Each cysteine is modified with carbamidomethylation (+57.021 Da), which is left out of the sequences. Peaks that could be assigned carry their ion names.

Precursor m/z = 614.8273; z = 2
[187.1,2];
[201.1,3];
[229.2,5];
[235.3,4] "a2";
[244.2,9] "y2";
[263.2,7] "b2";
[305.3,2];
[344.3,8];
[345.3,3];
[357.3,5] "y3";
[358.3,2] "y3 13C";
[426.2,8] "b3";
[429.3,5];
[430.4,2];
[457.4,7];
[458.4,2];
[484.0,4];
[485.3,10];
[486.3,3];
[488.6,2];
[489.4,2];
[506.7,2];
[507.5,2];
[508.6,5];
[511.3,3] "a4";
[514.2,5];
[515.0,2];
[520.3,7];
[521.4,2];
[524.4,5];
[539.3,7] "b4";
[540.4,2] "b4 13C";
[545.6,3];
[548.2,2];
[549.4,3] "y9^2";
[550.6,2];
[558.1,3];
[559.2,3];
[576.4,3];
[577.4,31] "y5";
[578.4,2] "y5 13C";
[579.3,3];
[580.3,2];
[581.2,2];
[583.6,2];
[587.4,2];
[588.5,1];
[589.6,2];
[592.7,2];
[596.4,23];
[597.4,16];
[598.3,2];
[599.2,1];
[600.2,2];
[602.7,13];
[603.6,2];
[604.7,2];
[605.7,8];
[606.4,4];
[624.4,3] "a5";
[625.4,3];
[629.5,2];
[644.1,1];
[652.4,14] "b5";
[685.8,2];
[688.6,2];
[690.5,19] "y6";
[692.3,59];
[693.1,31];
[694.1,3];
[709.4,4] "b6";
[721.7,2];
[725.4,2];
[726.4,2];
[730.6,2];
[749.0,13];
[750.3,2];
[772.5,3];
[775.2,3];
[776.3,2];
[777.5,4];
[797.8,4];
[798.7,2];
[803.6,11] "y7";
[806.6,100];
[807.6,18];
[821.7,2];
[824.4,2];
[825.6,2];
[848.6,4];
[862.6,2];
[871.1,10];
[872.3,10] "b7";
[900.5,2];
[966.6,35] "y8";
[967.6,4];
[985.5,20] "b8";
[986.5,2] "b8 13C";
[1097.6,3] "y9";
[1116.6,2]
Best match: MMYLLGYIPK
Conf.: 0.99
Could also be: none
Modified residues: none; Formula: C59H93N11O13S2; Intensity explained: 30%; Backbone bonds with an ion: 8 of 9; Precursor neutral mass: 1227.640 Da; Order taken from the database: P9-K10

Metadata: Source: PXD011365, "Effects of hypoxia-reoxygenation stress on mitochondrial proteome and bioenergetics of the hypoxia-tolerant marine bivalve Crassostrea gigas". The biological material was derived from Magallana gigas. Sample conditions: material: gill mitochondria; extract: phosphoprotein-enriched mitochondrial proteins. Proteins were cut into peptides with trypsin. Fragment masses are of low resolution, good to about 0.5 m/z.